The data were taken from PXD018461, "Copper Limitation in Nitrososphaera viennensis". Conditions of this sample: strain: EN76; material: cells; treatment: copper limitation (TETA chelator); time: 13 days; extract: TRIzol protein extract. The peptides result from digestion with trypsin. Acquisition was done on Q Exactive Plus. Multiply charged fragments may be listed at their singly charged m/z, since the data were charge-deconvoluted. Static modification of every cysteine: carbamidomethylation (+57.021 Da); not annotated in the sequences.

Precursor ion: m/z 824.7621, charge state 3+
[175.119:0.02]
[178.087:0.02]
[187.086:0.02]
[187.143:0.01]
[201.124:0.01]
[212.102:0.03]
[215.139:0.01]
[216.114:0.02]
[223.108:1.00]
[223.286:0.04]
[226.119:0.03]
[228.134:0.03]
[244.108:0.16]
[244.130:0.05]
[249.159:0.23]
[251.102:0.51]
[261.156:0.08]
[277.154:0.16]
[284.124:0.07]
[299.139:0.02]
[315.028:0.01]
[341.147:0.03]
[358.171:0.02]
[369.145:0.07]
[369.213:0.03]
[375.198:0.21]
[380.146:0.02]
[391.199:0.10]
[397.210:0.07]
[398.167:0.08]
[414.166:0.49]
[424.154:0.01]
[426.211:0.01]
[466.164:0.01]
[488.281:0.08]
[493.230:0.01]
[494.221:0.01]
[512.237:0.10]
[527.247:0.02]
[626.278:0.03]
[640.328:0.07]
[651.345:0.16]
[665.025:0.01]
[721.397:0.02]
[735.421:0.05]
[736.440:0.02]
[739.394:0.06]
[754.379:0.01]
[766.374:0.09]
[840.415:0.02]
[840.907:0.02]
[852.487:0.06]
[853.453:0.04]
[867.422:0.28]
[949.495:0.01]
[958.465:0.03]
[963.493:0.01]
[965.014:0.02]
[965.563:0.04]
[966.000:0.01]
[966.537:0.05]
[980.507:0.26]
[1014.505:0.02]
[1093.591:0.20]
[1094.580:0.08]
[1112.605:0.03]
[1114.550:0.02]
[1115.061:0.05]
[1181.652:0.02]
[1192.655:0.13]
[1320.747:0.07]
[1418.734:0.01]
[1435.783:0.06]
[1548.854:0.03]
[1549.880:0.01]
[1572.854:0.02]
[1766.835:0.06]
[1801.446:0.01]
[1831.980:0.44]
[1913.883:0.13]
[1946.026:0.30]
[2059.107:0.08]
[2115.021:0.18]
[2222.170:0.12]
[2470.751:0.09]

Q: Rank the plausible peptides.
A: SYYINPADIDKVLLTDYLNNK (99%)

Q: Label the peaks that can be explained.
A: {"187.143": "int. LT-CO", "212.102": "int. NP", "215.139": "int. LT", "223.108": "a2", "228.134": "int. IN", "244.130": "y2-NH3", "249.159": "int. YI-CO", "251.102": "b2", "261.156": "y2", "277.154": "int. YI", "284.124": "int. PAD", "358.171": "y3-NH3", "375.198": "y3", "380.146": "int. TDY", "391.199": "int. YIN", "397.210": "int. PADI", "398.167": "int. NPAD", "414.166": "b3", "488.281": "y4", "493.230": "int. LTDY", "512.237": "int. PADID", "527.247": "b4", "640.328": "int. PADIDK", "651.345": "y5", "766.374": "y6", "867.422": "y7", "980.507": "y8", "1093.591": "y9", "1192.655": "y10", "1320.747": "y11", "1435.783": "y12", "1548.854": "y13", "1831.980": "y16", "1946.026": "y17", "2059.107": "y18", "2222.170": "y19"}

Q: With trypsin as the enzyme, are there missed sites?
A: Missed cleavage count: 1; located after K11.

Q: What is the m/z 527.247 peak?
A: The peak at m/z 527.247 is the ion b4, which here means the first 4 residues (SYYI), charge 1+.

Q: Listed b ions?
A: b2, b3 and b4.

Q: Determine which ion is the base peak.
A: m/z 223.108 = a2; the first 2 residues (SY), charge 1+, minus CO.